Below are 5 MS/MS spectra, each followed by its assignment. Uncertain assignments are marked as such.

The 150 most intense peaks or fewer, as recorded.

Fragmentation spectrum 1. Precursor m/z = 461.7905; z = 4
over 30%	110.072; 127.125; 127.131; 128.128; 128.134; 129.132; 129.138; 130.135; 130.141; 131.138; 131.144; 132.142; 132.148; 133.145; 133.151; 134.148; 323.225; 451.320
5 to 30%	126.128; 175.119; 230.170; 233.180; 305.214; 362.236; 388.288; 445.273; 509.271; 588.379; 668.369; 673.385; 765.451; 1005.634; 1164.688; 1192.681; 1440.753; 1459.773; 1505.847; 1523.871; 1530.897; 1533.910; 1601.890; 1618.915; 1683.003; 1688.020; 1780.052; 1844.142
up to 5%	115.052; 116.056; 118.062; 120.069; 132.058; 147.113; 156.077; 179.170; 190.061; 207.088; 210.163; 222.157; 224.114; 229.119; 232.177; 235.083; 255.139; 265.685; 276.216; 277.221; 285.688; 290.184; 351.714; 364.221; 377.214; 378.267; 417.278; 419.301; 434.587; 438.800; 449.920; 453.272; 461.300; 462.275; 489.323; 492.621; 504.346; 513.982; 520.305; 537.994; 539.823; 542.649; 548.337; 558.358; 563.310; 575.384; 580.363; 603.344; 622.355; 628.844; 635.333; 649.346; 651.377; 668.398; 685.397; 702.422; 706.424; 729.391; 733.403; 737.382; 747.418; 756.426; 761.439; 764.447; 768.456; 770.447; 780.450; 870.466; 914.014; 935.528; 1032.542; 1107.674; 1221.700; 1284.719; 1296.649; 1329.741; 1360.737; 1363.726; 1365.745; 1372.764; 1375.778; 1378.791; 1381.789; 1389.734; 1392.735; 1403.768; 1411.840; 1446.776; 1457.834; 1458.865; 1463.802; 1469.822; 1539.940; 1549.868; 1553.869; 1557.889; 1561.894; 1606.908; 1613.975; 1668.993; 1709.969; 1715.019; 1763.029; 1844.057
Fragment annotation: nothing assigned
Best match: unknown
Precursor neutral mass: 1843.133 Da

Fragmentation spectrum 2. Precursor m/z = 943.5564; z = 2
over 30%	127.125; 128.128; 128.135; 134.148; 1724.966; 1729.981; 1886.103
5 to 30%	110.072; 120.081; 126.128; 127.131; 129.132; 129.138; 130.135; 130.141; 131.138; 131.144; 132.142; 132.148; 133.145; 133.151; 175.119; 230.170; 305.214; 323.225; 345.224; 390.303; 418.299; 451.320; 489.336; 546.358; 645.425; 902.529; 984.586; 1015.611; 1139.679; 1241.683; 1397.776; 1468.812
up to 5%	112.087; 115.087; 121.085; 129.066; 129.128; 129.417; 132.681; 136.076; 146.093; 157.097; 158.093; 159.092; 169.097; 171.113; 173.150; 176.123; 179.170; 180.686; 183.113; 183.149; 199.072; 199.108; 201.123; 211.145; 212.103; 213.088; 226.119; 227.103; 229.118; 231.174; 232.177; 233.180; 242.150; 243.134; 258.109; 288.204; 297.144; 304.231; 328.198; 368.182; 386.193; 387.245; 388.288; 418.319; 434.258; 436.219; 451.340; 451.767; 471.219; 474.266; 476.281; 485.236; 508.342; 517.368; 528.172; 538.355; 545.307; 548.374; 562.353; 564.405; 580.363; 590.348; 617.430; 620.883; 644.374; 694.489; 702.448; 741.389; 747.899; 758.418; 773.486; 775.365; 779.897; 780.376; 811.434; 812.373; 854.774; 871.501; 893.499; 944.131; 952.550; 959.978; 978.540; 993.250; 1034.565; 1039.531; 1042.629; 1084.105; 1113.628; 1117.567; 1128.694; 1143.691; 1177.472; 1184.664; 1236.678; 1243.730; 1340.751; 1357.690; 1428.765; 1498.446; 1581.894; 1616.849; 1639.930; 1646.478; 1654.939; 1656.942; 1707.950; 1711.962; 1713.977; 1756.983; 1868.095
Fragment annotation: y(1) 451.32 | y(4) 871.50 | y(5) 984.59 | y(7) 1241.68 | y(8) 1397.78 | y(9) 1468.81 | b(1) 418.30 | b(2) 489.34 | b(3) 645.43 | b(5) 902.53 | b(5)++ 451.77 | b(6) 1015.61 | b(7) 1143.69 | a(1) 390.30 | a(3) 617.43 | precursor 1886.10 | imm R-NH3 112.09 | imm Y 136.08 | intact tag 305.21 | reporter 126.13 | reporter 127.13 | reporter 127.13 | reporter 128.13 | reporter 128.14 | reporter 129.13 | reporter 129.13 | reporter 129.14 | reporter 130.14 | reporter 130.14 | reporter 131.14 | reporter 131.14 | reporter 132.14 | reporter 132.15 | reporter 133.15 | reporter 133.15 | reporter 134.15
Best match: [TMTpro]-LAREQLQEYK[TMTpro]
Confidence: 30%
Not ruled out: other, probability 70%
Precursor neutral mass: 1885.098 Da

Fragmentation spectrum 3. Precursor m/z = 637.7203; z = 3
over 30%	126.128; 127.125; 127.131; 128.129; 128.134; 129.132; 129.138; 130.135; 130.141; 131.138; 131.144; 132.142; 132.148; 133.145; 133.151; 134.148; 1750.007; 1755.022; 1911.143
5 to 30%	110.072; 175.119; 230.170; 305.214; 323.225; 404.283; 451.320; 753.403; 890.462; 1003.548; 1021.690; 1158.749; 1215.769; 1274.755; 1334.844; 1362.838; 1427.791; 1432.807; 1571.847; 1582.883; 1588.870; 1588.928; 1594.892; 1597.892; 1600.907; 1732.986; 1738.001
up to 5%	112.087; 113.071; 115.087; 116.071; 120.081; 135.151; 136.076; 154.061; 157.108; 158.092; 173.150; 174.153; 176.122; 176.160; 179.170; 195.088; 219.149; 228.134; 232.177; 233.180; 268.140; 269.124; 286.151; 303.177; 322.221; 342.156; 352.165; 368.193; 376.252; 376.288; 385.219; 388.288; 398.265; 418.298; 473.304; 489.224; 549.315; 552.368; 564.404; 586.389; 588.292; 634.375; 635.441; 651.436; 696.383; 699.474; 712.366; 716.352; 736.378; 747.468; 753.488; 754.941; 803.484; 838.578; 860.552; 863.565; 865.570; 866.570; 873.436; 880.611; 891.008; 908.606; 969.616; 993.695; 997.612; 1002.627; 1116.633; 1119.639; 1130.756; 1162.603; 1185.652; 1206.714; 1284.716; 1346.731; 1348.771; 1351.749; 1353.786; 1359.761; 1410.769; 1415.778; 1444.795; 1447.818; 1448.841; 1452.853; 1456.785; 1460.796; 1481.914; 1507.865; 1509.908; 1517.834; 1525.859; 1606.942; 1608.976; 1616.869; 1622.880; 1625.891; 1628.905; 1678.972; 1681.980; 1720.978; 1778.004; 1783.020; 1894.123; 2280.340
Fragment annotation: nothing assigned
Best match: none found
Precursor neutral mass: 1910.139 Da

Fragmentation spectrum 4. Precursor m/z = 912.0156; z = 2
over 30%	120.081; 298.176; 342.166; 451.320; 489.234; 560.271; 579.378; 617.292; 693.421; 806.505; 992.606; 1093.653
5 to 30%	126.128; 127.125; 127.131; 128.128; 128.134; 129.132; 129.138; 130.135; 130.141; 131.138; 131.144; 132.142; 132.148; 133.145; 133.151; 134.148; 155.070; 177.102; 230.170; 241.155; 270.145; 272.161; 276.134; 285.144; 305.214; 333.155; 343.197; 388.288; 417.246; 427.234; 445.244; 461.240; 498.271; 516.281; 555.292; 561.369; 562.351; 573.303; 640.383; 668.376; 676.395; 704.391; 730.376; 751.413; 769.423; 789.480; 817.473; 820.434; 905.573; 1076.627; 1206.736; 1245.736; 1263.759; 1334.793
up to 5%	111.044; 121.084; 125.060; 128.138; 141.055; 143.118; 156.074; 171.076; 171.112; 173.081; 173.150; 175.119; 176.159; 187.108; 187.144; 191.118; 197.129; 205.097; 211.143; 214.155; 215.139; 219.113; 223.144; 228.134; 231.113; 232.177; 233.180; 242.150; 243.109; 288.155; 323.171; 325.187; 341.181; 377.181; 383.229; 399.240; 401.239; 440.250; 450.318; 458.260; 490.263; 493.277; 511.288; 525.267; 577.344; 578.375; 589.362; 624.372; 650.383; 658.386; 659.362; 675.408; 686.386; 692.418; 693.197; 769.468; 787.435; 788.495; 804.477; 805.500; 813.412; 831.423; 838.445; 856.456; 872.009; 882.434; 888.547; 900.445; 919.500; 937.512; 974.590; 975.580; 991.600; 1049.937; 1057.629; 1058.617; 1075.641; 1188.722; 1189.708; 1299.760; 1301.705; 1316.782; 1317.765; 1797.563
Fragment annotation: nothing assigned
Best match: no peptide assigned
Precursor neutral mass: 1822.017 Da

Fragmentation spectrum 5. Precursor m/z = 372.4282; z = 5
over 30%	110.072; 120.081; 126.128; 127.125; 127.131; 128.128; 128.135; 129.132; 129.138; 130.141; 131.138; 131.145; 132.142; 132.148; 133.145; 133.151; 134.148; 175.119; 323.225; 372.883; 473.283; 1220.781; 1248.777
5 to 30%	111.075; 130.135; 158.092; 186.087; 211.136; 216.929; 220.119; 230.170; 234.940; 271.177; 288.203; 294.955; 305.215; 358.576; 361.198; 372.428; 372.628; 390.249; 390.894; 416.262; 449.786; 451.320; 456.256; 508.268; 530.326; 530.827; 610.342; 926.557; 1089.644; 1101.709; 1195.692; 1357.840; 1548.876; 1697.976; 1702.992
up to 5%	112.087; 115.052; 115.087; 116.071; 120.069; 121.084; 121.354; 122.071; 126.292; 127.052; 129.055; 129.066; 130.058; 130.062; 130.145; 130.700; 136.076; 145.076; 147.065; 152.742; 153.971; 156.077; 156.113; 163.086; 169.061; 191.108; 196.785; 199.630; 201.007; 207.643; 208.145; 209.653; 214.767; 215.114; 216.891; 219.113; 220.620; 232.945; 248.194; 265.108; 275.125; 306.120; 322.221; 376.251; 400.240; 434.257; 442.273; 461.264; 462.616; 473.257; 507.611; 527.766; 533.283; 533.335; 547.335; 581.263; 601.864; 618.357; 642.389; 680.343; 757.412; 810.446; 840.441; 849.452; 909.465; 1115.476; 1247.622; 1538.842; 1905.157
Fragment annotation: nothing assigned
Best match: none found
Precursor neutral mass: 1857.105 Da

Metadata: The origin of the sample is Python bivittatus. Enzymatic digestion was performed using trypsin. Source instrument: Q Exactive HF-X. Peaks come from MaxQuant's processed lists, in which most multiply charged fragments are given as 1+.